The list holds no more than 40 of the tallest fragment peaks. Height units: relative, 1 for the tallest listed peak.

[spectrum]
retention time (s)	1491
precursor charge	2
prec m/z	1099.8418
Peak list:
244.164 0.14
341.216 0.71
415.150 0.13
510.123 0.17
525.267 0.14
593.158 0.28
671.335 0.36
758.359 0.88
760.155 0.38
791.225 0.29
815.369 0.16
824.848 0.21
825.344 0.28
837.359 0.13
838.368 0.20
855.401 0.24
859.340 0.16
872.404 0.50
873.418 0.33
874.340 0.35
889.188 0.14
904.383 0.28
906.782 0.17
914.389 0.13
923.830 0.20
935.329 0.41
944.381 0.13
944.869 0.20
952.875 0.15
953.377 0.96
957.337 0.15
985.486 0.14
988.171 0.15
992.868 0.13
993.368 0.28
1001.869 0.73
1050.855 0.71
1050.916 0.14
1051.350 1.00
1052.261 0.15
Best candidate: S[Phospho]ASS[Phospho]DT[Phospho]S[Phospho]EELNSQDSPPK (prob. 35%); or S[Phospho]AS[Phospho]SDT[Phospho]S[Phospho]EELNSQDSPPK (prob. 30%); or SAS[Phospho]S[Phospho]DT[Phospho]S[Phospho]EELNSQDSPPK (prob. 15%); or S[Phospho]AS[Phospho]S[Phospho]DTS[Phospho]EELNSQDSPPK (prob. 10%)
Precursor neutral mass: 2197.669 Da
Assignments, taking the likeliest candidate: 244.164 [y2], 341.216 [y3], 671.335 [y6], 758.359 [y7], 872.404 [y8], 985.486 [y9], 525.267 [y5-H2O], 510.123 [b5-H3PO4], 1050.855 [p-H3PO4++], 1051.350 [p-H3PO4++ 13C]

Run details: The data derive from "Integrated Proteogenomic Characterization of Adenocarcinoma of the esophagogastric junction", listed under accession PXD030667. The sample was obtained from Homo sapiens. The protein sample was treated with trypsin for digestion. The instrument was autoflex.